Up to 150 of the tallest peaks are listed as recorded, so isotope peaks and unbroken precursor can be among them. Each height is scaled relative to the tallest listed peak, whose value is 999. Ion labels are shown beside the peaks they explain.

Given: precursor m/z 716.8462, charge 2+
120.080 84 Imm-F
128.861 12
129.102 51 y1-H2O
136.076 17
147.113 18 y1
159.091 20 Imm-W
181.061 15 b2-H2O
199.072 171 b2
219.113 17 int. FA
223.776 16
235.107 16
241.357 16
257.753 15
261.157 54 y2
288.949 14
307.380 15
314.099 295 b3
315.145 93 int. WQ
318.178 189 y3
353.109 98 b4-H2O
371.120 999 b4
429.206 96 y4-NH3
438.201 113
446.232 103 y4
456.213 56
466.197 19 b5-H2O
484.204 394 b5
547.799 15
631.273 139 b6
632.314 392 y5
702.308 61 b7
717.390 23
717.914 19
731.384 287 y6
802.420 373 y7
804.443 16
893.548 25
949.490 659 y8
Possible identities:
- TN(-nh3)DGLFAVWQGNK: 75%

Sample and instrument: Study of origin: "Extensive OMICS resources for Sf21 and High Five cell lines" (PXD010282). Species in the dataset: Spodoptera frugiperda and Trichoplusia ni. Proteolysis: trypsin. Processing: isotope clusters collapsed and converted to charge 1; other peaks left as measured.